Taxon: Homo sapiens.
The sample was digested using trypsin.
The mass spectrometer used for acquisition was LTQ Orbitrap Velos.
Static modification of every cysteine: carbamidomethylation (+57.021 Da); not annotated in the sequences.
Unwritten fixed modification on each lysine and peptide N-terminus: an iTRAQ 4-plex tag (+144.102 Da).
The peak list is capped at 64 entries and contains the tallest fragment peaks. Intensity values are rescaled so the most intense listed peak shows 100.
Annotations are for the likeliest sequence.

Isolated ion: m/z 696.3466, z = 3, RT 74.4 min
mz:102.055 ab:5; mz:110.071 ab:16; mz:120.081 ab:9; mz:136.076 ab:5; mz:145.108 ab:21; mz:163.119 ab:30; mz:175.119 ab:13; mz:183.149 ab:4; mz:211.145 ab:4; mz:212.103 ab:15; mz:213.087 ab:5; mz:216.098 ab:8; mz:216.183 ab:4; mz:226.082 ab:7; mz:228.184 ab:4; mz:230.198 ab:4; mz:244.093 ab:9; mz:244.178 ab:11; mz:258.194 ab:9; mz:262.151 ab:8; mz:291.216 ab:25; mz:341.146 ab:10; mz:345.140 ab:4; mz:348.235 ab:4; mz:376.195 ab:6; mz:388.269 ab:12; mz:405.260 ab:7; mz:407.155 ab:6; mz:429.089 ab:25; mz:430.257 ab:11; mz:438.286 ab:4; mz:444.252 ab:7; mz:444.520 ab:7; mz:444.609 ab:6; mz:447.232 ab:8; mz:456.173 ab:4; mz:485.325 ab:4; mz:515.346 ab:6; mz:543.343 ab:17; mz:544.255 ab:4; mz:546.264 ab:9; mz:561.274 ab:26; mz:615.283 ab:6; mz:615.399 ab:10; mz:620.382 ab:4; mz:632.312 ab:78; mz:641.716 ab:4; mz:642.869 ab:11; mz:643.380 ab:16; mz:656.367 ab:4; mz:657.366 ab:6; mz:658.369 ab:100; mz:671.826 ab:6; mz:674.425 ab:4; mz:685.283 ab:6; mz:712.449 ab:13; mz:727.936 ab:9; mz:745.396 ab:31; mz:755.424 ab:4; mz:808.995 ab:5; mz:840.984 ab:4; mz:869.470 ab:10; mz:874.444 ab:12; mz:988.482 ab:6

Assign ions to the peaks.
175.12: y1 +R; 262.15: y2 +S; 376.20: y3 +N; 447.23: y4 +A; 561.27: y5 +N; 632.31: y6 +A; 745.40: y7 +I; 874.44: y8 +E; 988.48: y9 +N; 244.18: b1 +V; 430.26: b2 +W; 543.34: b3 +L; 658.37: b4 +D; 755.42: b5 +P; 869.47: b6 +N; 615.28: y6-NH3; 216.18: a1; 515.35: a3; 212.10: int(PN); 213.09: int(DP); 216.10: int(TN); 226.08: int(NE-H2O); 244.09: int(NE); 341.15: int(PNE); 345.14: int(NET); 456.17: int(DPNE); 685.28: int(PNETNE); 102.06: imm. E

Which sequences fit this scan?
VWLDPNETNEIANANSR, probability 99%

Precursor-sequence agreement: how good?
-1.0 ppm, based on a calculated m/z of 696.3473.

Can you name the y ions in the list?
y1, y2, y3, y4, y5, y6, y7, y8 and y9.